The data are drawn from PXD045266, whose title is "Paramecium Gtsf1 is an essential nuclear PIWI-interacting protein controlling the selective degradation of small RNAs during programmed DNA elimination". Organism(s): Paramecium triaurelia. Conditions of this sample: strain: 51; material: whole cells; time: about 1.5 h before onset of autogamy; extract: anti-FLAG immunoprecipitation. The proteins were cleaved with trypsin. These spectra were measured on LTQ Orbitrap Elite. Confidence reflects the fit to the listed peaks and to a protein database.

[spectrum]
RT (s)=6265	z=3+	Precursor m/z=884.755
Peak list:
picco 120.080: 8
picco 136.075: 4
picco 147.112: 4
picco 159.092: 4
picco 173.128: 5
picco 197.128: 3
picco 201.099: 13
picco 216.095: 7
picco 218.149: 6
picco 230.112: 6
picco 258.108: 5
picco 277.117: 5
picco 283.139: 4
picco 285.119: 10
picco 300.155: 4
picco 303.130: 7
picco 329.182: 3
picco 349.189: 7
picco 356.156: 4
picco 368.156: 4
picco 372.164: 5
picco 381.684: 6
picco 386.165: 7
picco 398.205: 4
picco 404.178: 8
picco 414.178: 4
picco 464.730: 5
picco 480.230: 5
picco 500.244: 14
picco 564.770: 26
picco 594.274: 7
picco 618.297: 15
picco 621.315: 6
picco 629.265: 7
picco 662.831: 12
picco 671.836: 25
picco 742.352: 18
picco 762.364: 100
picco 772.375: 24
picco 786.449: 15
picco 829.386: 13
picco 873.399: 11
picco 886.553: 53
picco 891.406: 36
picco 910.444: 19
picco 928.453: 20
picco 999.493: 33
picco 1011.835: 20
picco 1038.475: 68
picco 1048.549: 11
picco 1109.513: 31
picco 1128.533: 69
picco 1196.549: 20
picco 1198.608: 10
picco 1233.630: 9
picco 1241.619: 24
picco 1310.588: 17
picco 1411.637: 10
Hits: {"AYHEQLSVAEITNSAFEPANMMAK": 0.99}
Mods: none | Theoretical neutral mass: 2651.2360 Da | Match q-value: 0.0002 | Residues the ladder does not order: A1-H3, E4-Q5, P18-A19
Ion assignments: 120.080 (Imm-F); 136.075 (Imm-Y); 147.112 (y1+); 218.149 (y2+); 230.112 (int(EQ-CO)); 258.108 (int(EQ)); 277.117 (int(FE)); 283.139 (int(PAN)); 285.119 (int(TNS-H2O)); 300.155 (int(VAE)); 303.130 (int(TNS)); 329.182 (int(QLS)); 349.189 (y3+); 372.164 (b3+); 381.684 (y7++); 414.178 (int(PANM)); 464.730 (b8++); 480.230 (y4+); 500.244 (b9++); 564.770 (b10++); 594.274 (y5+); 621.315 (b11++); 629.265 (b5+); 662.831 (b12-H2O++); 671.836 (b12++); 742.352 (b6+); 762.364 (y7+); 772.375 (b14++); 829.386 (b7+); 873.399 (y8-H2O+); 891.406 (y8+); 910.444 (b8-H2O+); 928.453 (b8+); 999.493 (b9+); 1038.475 (y9+); 1109.513 (y10+); 1128.533 (b10+); 1196.549 (y11+); 1241.619 (b11+); 1310.588 (y12+); 1411.637 (y13+)